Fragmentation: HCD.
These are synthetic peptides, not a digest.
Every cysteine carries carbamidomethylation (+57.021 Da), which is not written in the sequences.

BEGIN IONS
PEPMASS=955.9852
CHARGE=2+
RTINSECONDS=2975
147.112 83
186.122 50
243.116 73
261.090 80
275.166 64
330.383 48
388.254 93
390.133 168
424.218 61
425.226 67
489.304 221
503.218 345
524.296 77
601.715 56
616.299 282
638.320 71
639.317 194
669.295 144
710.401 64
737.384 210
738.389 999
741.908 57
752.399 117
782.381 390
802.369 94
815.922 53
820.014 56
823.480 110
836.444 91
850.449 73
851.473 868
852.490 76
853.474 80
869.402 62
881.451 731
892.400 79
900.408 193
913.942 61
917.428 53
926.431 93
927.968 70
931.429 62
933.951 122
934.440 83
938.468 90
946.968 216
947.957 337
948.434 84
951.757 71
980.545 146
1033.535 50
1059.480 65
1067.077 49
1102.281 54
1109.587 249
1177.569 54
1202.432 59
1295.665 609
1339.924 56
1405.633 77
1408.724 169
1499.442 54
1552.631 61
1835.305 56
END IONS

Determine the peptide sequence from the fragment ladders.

The precursor sits at m/z 955.9852 with charge 2+, so the neutral mass is 1909.956 Da.

The y ions, taken from the C-terminus, build up from water plus a proton (19.018):
y1 147.112: +128.094 = K
y2 275.166: +128.054 = Q
y3 388.254: +113.088 = L/I
y4 489.304: +101.050 = T
y(n) 852.490: +363.186 = residues left unassigned
y(n) 980.545: +128.055 = Q
y(n) 1109.587: +129.042 = E
y(n) 1295.665: +186.078 = W
From the last y ion to the whole peptide (MH+): 615.30 = residues left unassigned

The b series goes from the N-terminus, and its starting value is a proton (1.007):
b2 261.090: +260.083 = a gap, perhaps E + M
b3 390.133: +129.043 = E
b4 503.218: +113.085 = L/I
b5 616.299: +113.081 = L/I
b6 802.369: +186.070 = W
b7 931.429: +129.060 = E
b8 1059.480: +128.051 = Q

That gives <260.083>ELLWEQ<363.186>TLQK; these steps do not settle the rest. Read L as L or I.

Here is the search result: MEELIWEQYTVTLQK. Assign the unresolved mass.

260.083 = ME (calculated 260.083)
363.186 = YTV (calculated 363.179)
Its calculated mass is 1909.950 Da, and the precursor gives 1909.956.

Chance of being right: 99%
Fragment ions: 147.112 -> y1, 275.166 -> y2, 388.254 -> y3, 489.304 -> y4, 852.490 -> y7, 980.545 -> y8, 1109.587 -> y9, 1295.665 -> y10, 1408.724 -> y11, 261.090 -> b2, 390.133 -> b3, 503.218 -> b4, 616.299 -> b5, 802.369 -> b6, 931.429 -> b7, 1059.480 -> b8, 639.317 -> y10-H2O 2+, 752.399 -> y12-H2O 2+, 881.451 -> y14-H2O 2+, 1405.633 -> b11-NH3, 946.968 -> prec-H2O 2+